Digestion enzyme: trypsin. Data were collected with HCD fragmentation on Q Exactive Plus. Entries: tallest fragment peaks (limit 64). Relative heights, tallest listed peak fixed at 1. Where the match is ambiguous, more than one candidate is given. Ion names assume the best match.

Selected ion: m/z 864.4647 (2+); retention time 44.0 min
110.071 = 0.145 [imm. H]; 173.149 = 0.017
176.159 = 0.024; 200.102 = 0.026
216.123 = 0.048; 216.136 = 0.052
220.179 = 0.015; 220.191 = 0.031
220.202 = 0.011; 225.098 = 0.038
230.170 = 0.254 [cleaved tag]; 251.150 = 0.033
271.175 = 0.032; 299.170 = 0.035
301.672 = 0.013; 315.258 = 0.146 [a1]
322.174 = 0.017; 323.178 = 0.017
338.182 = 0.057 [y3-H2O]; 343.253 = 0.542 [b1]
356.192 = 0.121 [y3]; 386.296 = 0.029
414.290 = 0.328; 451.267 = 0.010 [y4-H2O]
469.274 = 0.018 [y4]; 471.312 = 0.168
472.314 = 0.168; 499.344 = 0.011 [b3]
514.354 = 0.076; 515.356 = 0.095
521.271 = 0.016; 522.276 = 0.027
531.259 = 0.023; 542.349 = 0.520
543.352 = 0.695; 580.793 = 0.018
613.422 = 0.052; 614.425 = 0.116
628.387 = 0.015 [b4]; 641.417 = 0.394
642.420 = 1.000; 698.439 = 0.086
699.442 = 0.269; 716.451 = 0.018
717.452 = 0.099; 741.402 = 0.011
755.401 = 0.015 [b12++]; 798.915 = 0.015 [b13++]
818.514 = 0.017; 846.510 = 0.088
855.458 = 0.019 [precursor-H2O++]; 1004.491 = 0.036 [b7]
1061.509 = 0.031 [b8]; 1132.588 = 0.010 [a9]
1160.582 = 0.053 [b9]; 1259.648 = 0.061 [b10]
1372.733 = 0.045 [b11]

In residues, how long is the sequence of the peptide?
Number of residues: 14.

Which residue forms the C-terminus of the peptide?
That is leucine or isoleucine (L/I).

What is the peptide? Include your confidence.
[TMT6plex]-LGVETC[Carbamidomethyl]DGVVIHSL (0.99)

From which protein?
sulfate adenylyltransferase (sat, A0A6P1ZKR7), residues 223 to 236.